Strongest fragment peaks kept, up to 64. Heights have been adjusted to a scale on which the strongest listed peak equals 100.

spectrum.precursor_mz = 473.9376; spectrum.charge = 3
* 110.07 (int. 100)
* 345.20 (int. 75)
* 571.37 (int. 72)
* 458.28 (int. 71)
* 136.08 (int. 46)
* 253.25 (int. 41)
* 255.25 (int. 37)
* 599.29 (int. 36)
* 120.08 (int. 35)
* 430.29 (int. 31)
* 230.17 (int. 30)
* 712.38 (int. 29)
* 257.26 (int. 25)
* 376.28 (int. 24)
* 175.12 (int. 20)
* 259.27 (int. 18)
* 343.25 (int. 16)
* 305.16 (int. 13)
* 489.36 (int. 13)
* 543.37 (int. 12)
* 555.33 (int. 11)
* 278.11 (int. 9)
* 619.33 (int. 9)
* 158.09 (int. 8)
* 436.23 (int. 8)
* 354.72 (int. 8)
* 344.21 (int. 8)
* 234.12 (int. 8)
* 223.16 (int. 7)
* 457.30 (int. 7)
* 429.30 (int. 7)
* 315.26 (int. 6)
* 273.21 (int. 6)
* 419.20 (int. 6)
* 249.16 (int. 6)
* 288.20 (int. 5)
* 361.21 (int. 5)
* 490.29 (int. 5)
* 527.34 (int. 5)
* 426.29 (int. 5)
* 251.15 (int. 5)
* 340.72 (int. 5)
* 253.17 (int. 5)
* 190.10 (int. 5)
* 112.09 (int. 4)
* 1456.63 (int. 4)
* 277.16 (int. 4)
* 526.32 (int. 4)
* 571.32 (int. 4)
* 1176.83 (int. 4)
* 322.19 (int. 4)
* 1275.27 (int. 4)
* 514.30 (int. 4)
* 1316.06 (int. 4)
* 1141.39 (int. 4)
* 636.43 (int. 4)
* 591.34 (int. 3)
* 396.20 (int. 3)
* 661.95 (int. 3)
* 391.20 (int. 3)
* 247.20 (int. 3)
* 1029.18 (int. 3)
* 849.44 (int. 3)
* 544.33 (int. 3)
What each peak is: [(175.12, "y1"), (322.19, "y2"), (436.23, "y3"), (599.29, "y4"), (712.38, "y5"), (849.44, "y6"), (345.20, "b1"), (458.28, "b2"), (571.37, "b3"), (354.72, "b4^2"), (158.09, "y1-NH3"), (305.16, "y2-NH3"), (419.20, "y3-NH3"), (430.29, "a2"), (543.37, "a3"), (223.16, "internal LH-CO"), (249.16, "internal LY-CO"), (251.15, "internal LH"), (277.16, "internal LY"), (278.11, "internal YN"), (391.20, "internal LYN"), (110.07, "H immonium"), (112.09, "R-NH3 immonium"), (120.08, "F immonium"), (136.08, "Y immonium"), (230.17, "cleaved tag")]
Ranking: {"[+229.1629]-DLLHLYNFR": "99%"}
Mods: a TMT 6/10/11-plex tag on the N-terminus
Monoisotopic mass: 1418.7873 Da
Mass error: +2.6 ppm
Bond coverage: 8 of 8
Protein: shikimate dehydrogenase (NADP(+)) (KIW84_072864, A0A9D4VM40)
Organism: Pisum sativum
Neutral mass: 1418.791 Da
Order not shown by the fragments: none

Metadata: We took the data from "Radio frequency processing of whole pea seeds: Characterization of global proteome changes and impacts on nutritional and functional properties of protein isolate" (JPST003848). The sample was prepared from Lathyrus oleraceus subsp. oleraceus. Sample details: material: seed protein isolate. The protein sample was treated with trypsin for digestion. These spectra were measured on Q Exactive.